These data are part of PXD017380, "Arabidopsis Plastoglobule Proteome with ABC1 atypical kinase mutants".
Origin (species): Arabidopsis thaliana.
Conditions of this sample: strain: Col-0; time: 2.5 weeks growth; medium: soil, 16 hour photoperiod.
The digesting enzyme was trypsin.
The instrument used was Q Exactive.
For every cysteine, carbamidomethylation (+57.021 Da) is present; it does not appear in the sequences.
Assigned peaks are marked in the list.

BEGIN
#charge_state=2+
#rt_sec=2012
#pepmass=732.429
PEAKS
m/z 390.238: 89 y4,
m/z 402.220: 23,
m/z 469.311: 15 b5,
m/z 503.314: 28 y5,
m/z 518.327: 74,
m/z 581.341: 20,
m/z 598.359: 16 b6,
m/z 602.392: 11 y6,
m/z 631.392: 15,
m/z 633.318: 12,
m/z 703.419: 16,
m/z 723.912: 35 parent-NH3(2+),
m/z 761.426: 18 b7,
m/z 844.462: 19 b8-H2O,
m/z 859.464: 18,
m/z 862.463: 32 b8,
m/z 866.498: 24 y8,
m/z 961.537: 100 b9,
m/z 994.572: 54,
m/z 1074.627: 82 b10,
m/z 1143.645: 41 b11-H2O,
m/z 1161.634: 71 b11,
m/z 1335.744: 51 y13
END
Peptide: KGLGLEYTVISVGK
Confidence: confident, 99%
Elemental formula: C67H114N16O20
Monoisotopic mass: 1462.8395 Da
Matched intensity: 73%
Neutral mass: 1462.843 Da
Stretches of unproven order: G2-L5, V12-K14